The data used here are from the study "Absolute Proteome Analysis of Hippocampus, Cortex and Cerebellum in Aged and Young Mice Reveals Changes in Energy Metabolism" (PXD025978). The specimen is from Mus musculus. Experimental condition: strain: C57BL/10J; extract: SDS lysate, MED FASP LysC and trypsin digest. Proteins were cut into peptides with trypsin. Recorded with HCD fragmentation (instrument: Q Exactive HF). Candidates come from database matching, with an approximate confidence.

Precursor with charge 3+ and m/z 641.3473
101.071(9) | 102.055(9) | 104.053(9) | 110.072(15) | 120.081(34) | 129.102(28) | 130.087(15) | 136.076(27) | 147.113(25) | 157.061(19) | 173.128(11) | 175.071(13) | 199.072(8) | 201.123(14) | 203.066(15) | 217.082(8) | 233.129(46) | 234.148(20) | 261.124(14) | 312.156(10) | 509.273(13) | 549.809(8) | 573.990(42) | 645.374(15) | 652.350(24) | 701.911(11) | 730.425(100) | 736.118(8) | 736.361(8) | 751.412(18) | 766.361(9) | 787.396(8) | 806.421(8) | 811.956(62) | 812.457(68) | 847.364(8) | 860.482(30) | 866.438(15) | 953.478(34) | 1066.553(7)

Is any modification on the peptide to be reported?
The answer is no.

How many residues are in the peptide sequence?
It has 17 residues.

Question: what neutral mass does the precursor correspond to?
Using (m/z − 1.00728) × 3, the mass is 1921.020 Da.

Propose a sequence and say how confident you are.
1. SDPYGIIRVGNQIFQSK (good)

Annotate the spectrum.
101.071 → imm(Q)
120.081 → imm(F)
129.102 → y1-H2O
130.087 → y1-NH3
136.076 → imm(Y)
147.113 → y1
175.071 → a2
203.066 → b2
233.129 → int PY-CO
234.148 → y2
261.124 → int PY
509.273 → y4
573.990 → y15^3
645.374 → y11^2
701.911 → y12^2
730.425 → y13^2
811.956 → y14^2
812.457 → y14^2 iso1
860.482 → y15^2